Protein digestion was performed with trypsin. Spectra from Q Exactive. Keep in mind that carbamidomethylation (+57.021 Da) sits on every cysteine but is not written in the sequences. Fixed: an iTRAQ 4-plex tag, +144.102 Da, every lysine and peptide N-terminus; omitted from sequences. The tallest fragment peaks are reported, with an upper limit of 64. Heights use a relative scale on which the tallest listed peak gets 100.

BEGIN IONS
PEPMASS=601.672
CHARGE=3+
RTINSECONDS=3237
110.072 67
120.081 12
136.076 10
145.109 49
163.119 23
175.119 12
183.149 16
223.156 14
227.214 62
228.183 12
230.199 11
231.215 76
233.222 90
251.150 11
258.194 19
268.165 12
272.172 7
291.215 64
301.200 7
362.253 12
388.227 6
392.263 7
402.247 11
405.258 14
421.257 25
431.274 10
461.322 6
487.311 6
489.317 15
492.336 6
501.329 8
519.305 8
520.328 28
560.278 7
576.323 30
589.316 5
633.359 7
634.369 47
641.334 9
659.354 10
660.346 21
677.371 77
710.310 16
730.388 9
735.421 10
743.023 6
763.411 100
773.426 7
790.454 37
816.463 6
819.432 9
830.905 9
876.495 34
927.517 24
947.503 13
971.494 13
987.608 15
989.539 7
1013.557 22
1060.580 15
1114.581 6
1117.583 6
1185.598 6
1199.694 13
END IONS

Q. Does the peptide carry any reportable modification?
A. No.

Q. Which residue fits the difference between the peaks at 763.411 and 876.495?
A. A gap of 113.084 fits leucine or isoleucine (L/I), residue mass 113.084.

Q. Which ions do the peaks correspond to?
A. 291.215 is y1 +K; 405.258 is y2 +N; 519.305 is y3 +N; 576.323 is y4 +G; 677.371 is y5 +T; 790.454 is y6 +I; 927.517 is y7 +H; 258.194 is b1 +I; 421.257 is b2 +Y; 520.328 is b3 +V; 634.369 is b4 +N; 763.411 is b5 +E; 876.495 is b6 +I; 1013.557 is b7 +H; 659.354 is y5-H2O; 660.346 is y5-NH3; 230.199 is a1; 492.336 is a3; 735.421 is a5; 223.156 is internal IH-CO; 251.150 is internal IH; 110.072 is imm(H); 136.076 is imm(Y); 145.109 is intact tag

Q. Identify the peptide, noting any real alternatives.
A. IYVNEIHITGNNK
Estimated probability: 0.99

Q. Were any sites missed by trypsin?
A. No missed cleavages.

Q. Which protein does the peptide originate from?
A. Outer membrane protein assembly factor BamA (bamA, A0A6L2UI29), residues 347 to 359; the same sequence is also encoded elsewhere (other genes: 2).

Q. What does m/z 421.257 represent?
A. That peak, m/z 421.257, is b2: the first 2 residues (IY), charge 1+.

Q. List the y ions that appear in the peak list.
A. y1, y2, y3, y4, y5, y6 and y7.